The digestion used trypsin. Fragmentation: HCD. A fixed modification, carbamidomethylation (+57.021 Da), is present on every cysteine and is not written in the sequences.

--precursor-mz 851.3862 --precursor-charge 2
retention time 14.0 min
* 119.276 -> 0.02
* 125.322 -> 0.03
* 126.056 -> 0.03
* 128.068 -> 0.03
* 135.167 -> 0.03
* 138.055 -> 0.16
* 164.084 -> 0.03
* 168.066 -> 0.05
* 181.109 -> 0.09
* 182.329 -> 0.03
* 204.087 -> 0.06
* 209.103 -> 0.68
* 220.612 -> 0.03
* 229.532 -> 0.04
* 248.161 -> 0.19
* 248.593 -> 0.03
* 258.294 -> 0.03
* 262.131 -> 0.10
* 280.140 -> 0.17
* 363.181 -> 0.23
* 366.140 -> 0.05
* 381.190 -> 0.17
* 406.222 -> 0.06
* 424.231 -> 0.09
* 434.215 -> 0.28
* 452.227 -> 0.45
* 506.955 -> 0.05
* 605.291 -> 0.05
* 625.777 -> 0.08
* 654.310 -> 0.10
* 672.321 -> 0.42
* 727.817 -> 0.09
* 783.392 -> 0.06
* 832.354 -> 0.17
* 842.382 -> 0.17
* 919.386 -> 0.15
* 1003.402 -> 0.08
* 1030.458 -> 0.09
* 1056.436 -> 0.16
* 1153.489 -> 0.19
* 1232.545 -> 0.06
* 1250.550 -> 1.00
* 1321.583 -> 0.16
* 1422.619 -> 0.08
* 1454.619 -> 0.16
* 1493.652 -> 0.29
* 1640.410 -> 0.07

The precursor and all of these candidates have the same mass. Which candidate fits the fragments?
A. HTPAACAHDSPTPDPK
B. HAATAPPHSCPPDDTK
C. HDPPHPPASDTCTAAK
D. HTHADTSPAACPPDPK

The answer is B.

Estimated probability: 99%
Peaks accounted for: 1250.550 y11; 209.103 b2; 452.227 b5; 672.321 y6; 1493.652 y14; 434.215 b5-H2O; 363.181 y3; 248.161 y2; 1153.489 y10; 280.140 b3; 842.382 precursor-H2O²⁺; 832.354 y7; 381.190 b4; 1321.583 y12; 1056.436 y9; 1454.619 b14; 919.386 y8; 262.131 b3-H2O; 654.310 y6-H2O; 1030.458 b10; 424.231 a5; 181.109 a2; 727.817 b14²⁺; 1422.619 y13; 625.777 y11²⁺; 783.392 b8; 1232.545 y11-H2O